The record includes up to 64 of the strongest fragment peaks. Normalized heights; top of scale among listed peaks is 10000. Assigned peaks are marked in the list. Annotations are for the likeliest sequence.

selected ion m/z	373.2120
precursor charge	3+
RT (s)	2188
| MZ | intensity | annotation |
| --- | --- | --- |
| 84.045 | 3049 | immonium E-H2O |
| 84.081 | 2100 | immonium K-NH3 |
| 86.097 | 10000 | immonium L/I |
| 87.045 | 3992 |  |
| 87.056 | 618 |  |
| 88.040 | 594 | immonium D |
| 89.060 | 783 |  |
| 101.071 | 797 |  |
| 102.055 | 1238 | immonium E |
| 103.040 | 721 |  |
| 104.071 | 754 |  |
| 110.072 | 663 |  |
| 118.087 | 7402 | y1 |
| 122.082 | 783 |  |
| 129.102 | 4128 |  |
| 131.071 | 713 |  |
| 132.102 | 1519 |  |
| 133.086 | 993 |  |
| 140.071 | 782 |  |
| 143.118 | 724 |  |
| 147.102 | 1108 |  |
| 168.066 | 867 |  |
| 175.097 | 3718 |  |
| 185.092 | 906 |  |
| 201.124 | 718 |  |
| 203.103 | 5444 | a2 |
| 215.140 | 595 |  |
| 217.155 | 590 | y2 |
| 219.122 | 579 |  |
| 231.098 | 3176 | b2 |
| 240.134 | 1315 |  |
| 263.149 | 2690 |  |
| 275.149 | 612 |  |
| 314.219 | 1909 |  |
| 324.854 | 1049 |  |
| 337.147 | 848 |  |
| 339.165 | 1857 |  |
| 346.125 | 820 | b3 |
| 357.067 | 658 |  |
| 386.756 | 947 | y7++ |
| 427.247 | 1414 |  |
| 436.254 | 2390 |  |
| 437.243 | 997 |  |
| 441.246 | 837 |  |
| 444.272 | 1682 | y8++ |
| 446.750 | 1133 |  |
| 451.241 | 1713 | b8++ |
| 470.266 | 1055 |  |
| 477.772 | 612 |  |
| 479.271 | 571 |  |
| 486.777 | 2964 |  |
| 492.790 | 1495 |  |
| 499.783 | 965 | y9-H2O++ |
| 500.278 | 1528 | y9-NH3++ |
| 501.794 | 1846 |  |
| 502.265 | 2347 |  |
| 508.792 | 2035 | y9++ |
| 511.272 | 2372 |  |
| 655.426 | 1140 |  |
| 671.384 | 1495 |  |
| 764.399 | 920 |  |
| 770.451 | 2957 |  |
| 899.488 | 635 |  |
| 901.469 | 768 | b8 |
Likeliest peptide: TEDSKRIAVV, high
Elemental formula: C47H84N14O17; Precursor error: +0.3 ppm; Cleavages seen: 5 of 9; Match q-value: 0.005; Source protein: WD repeat-containing protein 1 (WDR1, O75083); Neutral mass: 1116.614 Da

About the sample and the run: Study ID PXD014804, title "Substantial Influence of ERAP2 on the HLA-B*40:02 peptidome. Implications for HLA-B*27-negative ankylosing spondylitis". The analysed material came from Homo sapiens. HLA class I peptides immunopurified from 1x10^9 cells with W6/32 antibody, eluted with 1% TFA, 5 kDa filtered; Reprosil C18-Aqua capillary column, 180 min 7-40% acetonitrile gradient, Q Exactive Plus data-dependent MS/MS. The sample: strain: HMy2.C1R transfected with HLA-B*40:02; material: B lymphoblastoid cells; extract: HLA class I-bound peptides (W6/32 immunoaffinity, acid elution). Digestion enzyme: none used. These are HCD spectra.